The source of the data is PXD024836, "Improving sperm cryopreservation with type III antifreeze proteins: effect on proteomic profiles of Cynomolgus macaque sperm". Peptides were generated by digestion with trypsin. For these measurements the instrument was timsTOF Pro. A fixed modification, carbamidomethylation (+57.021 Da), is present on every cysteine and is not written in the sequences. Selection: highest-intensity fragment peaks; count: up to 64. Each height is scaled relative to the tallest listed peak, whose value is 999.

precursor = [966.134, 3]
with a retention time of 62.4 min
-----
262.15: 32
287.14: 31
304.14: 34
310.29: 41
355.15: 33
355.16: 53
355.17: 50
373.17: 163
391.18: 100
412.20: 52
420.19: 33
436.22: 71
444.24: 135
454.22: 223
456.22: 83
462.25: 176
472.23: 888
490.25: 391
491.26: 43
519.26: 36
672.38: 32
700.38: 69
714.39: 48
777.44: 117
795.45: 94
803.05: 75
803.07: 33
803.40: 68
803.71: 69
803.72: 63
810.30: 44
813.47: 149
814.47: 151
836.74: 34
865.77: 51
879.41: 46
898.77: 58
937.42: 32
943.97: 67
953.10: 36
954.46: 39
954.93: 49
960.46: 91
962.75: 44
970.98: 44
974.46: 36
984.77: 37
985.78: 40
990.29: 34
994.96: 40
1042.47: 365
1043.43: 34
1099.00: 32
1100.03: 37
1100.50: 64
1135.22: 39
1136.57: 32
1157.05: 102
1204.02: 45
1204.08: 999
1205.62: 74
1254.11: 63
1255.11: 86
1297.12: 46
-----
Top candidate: TTTSVPLLPNNCPLDVSHAICSIGDSK (low, 60%) or something unlisted (low, 40%)
Observed mass: 2895.380 Da
Ions assigned:
-----
262.15: 32 <n/a>
287.14: 31 <n/a>
304.14: 34 <b3>
310.29: 41 <n/a>
355.15: 33 <n/a>
355.16: 53 <n/a>
355.17: 50 <n/a>
373.17: 163 <b4-18>
391.18: 100 <b4>
412.20: 52 <n/a>
420.19: 33 <n/a>
436.22: 71 <n/a>
444.24: 135 <n/a>
454.22: 223 <n/a>
456.22: 83 <n/a>
462.25: 176 <a5>
472.23: 888 <b5-18>
490.25: 391 <b5>
491.26: 43 <n/a>
519.26: 36 <n/a>
672.38: 32 <n/a>
700.38: 69 <b7>
714.39: 48 <n/a>
777.44: 117 <n/a>
795.45: 94 <b8-18>
803.05: 75 <n/a>
803.07: 33 <n/a>
803.40: 68 <n/a>
803.71: 69 <n/a>
803.72: 63 <n/a>
810.30: 44 <n/a>
813.47: 149 <b8>
814.47: 151 <b8 iso1>
836.74: 34 <n/a>
865.77: 51 <n/a>
879.41: 46 <y8>
898.77: 58 <y25^3>
937.42: 32 <n/a>
943.97: 67 <n/a>
953.10: 36 <n/a>
954.46: 39 <n/a>
954.93: 49 <n/a>
960.46: 91 <precursor-17^3>
962.75: 44 <n/a>
970.98: 44 <n/a>
974.46: 36 <n/a>
984.77: 37 <n/a>
985.78: 40 <n/a>
990.29: 34 <n/a>
994.96: 40 <n/a>
1042.47: 365 <y19^2>
1043.43: 34 <n/a>
1099.00: 32 <y20^2>
1100.03: 37 <n/a>
1100.50: 64 <n/a>
1135.22: 39 <n/a>
1136.57: 32 <n/a>
1157.05: 102 <n/a>
1204.02: 45 <n/a>
1204.08: 999 <y22^2>
1205.62: 74 <n/a>
1254.11: 63 <n/a>
1255.11: 86 <n/a>
1297.12: 46 <y24^2>
-----